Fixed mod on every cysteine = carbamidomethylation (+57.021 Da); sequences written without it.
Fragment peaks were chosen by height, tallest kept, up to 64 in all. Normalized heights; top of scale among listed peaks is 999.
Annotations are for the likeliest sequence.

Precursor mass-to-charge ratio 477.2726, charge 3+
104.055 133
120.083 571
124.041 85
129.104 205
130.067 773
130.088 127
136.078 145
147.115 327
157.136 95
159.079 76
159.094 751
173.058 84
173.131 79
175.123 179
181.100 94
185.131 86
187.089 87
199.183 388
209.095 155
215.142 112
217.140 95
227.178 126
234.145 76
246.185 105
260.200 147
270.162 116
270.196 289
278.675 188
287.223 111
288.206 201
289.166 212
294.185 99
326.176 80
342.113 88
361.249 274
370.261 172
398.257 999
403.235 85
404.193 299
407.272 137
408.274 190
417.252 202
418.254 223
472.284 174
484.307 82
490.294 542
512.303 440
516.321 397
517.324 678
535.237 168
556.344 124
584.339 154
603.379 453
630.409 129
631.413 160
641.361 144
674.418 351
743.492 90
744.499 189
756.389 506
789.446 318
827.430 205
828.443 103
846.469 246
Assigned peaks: 147.12 is y(1); 260.20 is y(2); 361.25 is y(3); 490.29 is y(4); 603.38 is y(5); 674.42 is y(6); 789.45 is y(7); 846.47 is y(8); 270.20 is b(2); 398.26 is b(3); 584.34 is b(4); 641.36 is b(5); 756.39 is b(6); 827.43 is b(7); 129.10 is y(1)-H2O; 130.09 is y(1)-NH3; 472.28 is y(4)-H2O; 370.26 is a(3); 556.34 is a(4); 157.14 is int AL-CO; 173.06 is int GD; 185.13 is int AL; 215.14 is int TL; 159.09 is Imm-W
Proposed sequence: RLQWGDALETLK, near certain, 99%
Modified residues: none
Molecular formula: C64H104N18O19
Calculated mass: 1428.7725 Da
Precursor mass error: +16.4 ppm
Cleavages seen: 10 of 11

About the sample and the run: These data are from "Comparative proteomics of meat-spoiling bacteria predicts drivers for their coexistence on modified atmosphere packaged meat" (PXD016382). Recorded for this sample: material: bacterial cells; medium: meat simulation medium; time: exponential growth phase. The sample was digested using trypsin. MS instrument: Q Exactive HF-X | fragmentation: HCD.